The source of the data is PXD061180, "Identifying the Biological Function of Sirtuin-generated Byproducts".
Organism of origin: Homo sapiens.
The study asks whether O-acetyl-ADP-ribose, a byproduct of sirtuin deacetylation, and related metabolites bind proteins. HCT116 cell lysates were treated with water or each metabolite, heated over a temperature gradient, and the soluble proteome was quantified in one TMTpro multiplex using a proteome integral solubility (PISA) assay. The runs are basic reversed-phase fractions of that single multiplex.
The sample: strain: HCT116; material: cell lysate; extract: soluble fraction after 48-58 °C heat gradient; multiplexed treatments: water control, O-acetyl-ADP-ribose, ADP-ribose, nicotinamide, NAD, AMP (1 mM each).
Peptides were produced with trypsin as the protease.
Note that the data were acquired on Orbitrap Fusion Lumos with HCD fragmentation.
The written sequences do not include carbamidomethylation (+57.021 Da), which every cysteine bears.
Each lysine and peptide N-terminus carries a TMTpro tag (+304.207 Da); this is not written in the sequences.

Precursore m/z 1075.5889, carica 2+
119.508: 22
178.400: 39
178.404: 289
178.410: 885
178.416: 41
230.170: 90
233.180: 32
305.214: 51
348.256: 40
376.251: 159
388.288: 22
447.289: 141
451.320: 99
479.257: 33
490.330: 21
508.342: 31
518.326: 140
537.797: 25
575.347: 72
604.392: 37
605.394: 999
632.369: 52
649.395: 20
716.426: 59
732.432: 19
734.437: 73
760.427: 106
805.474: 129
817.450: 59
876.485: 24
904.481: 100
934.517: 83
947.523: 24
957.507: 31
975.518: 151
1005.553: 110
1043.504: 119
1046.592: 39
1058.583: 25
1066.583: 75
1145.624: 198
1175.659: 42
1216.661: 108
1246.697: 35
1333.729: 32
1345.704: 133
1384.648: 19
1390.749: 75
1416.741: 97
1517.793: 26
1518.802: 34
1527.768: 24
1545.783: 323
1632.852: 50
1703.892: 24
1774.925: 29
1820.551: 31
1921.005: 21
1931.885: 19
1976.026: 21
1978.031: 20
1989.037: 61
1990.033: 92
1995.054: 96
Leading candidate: AAAGGQGSAVAAEAEPGK, 99%
Mods: only the fixed ones
Theoretical neutral mass: 2149.1624 Da
Precursor error: +0.4 ppm
Explained intensity: 66%
Cleavages seen: 16 of 17
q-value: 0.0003
Taxon: Homo sapiens
Measured neutral mass: 2149.163 Da
Peak assignments:
y1 +K	451.320
y2 +G	508.342
y3 +P	605.394
y4 +E	734.437
y5 +A	805.474
y6 +E	934.517
y7 +A	1005.553
y9 +VA	1175.659
y10 +A	1246.697
y11 +S	1333.729
y12 +G	1390.749
y13 +Q	1518.802
y15 +GG	1632.852
y16 +A	1703.892
y17 +A	1774.925
b1 +A	376.251
b2 +A	447.289
b3 +A	518.326
b4 +G	575.347
b5 +G	632.369
b6 +Q	760.427
b7 +G	817.450
b8 +S	904.481
b9 +A	975.518
b11 +VA	1145.624
b12 +A	1216.661
b13 +E	1345.704
b14 +A	1416.741
b15 +E	1545.783
y4-H2O	716.426
y8-H2O	1058.583
b9-H2O	957.507
b15-H2O	1527.768
a1	348.256
a3	490.330
a6	732.432
a8	876.485
a9	947.523
a15	1517.793
p-H2O^2+	1066.583
cleaved tag	305.214